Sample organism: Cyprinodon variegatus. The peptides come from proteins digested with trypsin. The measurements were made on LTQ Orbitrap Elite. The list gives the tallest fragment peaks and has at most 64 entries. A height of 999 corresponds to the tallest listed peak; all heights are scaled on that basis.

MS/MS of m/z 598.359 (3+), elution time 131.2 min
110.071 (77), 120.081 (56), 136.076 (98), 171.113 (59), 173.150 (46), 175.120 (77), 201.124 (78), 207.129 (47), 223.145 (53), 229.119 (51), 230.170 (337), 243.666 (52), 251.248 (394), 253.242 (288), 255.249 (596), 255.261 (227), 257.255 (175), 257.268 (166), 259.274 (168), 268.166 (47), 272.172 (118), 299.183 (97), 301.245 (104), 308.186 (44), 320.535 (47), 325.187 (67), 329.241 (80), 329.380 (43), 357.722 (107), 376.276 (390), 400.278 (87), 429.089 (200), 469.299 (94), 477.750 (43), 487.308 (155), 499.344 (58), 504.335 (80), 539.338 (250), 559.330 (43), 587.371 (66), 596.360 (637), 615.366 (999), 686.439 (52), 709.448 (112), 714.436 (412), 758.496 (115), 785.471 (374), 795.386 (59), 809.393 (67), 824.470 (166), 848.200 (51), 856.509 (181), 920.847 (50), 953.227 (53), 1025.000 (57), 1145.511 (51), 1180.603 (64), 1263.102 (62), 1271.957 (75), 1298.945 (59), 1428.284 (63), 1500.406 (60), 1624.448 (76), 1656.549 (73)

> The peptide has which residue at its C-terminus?
Residue: lysine (K).

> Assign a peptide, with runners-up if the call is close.
(+229.16)-VASQVAALDLGYK(+229.16)
Certainty: 0.99
Also possible: none

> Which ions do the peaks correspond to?
- y(1) +K(+229.16), 376.276
- y(2) +Y, 539.338
- y(3) +G, 596.360
- y(4) +L, 709.448
- y(5) +D, 824.470
- b(1) +(+229.16)-V, 329.241
- b(2) +A, 400.278
- b(3) +S, 487.308
- b(4) +Q, 615.366
- b(5) +V, 714.436
- b(6) +A, 785.471
- b(7) +A, 856.509
- b(3)-18, 469.299
- a(1), 301.245
- a(4), 587.371
- a(5), 686.439
- internal VA, 171.113
- internal LD-28, 201.124
- internal LD, 229.119
- imm Y, 136.076
- intact tag, 230.170

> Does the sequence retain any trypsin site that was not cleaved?
It has none.

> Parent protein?
NADH-ubiquinone oxidoreductase 75 kDa subunit, mitochondrial (A0A3Q2G9Q0), residues 525 to 537 (other genes whose proteins hold it: 4).

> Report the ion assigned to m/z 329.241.
The peak at m/z 329.241 comes from b(1), that is, the first residue (V), charge 1+.

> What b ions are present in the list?
b1, b2, b3, b4, b5, b6 and b7.